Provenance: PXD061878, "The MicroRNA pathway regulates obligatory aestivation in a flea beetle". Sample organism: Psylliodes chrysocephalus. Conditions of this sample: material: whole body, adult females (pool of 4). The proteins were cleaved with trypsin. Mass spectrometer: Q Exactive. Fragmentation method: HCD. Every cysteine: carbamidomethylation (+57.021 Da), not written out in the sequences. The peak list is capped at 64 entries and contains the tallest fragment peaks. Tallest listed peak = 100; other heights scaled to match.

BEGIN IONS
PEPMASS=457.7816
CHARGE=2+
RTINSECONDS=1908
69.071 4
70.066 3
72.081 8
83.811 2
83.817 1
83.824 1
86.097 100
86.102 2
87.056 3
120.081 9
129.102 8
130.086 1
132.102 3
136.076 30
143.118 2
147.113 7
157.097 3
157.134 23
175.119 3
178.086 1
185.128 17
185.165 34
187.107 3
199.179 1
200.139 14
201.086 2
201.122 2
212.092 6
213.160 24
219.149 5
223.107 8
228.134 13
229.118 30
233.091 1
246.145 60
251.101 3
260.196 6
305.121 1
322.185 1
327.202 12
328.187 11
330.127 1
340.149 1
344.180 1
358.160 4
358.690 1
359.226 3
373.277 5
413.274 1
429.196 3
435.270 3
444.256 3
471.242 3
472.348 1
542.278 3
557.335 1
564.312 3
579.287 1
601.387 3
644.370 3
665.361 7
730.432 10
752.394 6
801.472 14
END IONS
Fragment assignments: Imm-L/I = 86.097, a2 = 157.134, b2 = 185.128, y7 = 801.472, y6 = 730.432, y1-18 = 129.102, Imm-V = 72.081, y1 = 147.113, y2 = 260.196, y3 = 373.277, int. EEV = 358.160, int. AEEV = 429.196, int. EEVL = 471.242, b5 = 542.278, y5 = 601.387, y4 = 472.348, int. EEV-18 = 340.149, int. AEE = 330.127, y1-17 = 130.086
Assignment: IAEEVLLK
Match confidence: favoured
Alternatives: LAELDLLK (outside chance)
Another sequence also explains some of the peaks.
Measured neutral mass: 913.549 Da